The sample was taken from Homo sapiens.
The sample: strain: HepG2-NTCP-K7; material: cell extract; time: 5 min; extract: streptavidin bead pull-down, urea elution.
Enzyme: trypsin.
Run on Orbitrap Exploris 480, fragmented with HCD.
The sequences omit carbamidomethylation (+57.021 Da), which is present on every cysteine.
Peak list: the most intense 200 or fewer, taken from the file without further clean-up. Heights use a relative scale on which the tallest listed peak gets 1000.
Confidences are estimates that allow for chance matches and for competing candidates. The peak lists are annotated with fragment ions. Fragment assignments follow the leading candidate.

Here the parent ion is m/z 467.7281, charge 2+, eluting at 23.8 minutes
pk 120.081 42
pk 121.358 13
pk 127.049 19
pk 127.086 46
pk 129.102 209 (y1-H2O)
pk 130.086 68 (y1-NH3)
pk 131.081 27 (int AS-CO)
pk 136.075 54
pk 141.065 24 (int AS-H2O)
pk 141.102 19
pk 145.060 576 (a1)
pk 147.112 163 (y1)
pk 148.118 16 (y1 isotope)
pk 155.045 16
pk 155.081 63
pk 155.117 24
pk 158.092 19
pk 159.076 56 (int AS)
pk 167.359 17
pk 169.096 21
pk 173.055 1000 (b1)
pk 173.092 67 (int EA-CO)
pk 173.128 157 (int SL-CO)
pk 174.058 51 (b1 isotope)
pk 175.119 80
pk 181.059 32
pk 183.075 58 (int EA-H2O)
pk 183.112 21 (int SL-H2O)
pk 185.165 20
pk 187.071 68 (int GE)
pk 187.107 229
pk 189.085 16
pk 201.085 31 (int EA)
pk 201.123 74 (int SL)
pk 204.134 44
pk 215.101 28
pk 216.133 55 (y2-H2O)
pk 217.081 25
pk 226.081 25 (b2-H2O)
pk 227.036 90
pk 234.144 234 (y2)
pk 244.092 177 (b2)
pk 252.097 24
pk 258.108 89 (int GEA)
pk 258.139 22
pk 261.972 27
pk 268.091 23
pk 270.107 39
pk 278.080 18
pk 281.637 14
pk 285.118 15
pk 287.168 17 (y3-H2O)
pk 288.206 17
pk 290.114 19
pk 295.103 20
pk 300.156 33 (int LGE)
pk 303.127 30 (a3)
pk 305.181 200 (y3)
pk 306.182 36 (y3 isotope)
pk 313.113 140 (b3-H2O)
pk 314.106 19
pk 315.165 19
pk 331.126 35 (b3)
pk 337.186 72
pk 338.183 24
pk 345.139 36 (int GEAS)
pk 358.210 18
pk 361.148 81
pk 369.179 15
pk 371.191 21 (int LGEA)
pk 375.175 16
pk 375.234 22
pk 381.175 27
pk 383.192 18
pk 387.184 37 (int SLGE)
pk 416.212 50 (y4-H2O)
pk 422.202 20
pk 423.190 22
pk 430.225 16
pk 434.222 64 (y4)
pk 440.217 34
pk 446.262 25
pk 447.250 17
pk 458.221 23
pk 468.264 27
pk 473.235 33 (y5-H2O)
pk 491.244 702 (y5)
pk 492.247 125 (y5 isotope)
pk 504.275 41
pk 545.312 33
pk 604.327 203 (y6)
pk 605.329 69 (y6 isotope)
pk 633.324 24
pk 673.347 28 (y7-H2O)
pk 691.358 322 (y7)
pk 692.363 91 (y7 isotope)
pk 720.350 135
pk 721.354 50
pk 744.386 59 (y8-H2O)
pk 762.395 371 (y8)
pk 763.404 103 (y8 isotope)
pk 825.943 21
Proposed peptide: [Carbamyl]-EASLGEASK
Probability: 90%
Calculated mass: 933.4403 Da | Precursor error: +1.4 ppm | Share of listed intensity explained: 75% | Cleavages seen: 8 of 8 | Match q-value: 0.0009 | Source protein: Spectrin beta chain, non-erythrocytic 1 (SPTBN1, Q01082) | Position in protein: 1055-1063 | Neutral mass: 933.442 Da | Residues the ladder does not order: none